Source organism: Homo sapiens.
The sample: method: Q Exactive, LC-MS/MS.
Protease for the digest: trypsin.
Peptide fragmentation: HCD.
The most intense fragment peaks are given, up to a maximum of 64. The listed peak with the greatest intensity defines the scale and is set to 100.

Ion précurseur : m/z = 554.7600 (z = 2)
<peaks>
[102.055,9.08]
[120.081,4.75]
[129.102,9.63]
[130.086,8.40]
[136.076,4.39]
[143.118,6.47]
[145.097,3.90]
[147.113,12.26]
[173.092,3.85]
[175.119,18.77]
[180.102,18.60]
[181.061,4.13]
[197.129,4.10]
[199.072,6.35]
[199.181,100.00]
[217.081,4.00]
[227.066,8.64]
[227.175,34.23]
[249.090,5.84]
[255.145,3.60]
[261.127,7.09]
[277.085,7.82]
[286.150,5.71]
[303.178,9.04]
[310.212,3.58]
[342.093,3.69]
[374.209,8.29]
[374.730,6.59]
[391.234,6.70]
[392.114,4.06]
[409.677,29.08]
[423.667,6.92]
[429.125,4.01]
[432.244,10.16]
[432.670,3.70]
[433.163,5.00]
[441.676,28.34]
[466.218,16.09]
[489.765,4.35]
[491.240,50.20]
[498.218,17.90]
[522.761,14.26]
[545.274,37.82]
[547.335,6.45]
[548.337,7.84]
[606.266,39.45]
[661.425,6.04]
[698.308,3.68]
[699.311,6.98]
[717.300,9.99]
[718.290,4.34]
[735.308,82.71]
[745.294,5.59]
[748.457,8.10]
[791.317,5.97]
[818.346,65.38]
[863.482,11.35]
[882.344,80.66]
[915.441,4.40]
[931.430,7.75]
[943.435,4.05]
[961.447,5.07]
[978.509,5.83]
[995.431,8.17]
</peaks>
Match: LLM[+15.9949]EDGMQR
P(correct): 0.99
Not ruled out: -
Elemental formula: C44H77N13O16S2 | Precursor error: +0.2 ppm | Intensity explained: 72% | Bond coverage: 7 of 8 | Precursor neutral mass: 1107.505 Da | Order taken from the database: G6-M7
Fragment annotation: immonium E (102.055) | y1 (175.119) | a2 (199.181) | b2 (227.175) | internal M[+15.9949]E-CO (249.090) | internal LM[+15.9949] (261.127) | internal M[+15.9949]E (277.085) | y2-NH3 (286.150) | y2 (303.178) | b3-CH4SO (310.212) | b3 (374.209) | internal M[+15.9949]ED (392.114) | y7-CH4SO(2+) (409.677) | y7-H2O(2+) (432.670) | y7-NH3(2+) (433.163) | y7(2+) (441.676) | y8-CH4SO(2+) (466.218) | y4 (491.240) | y8(2+) (498.218) | precursor-CH4SO(2+) (522.761) | y5 (606.266) | y6-H2O (717.300) | y6-NH3 (718.290) | y6 (735.308) | y7-CH4SO (818.346) | y7 (882.344) | y8-CH4SO (931.430) | y8 (995.431)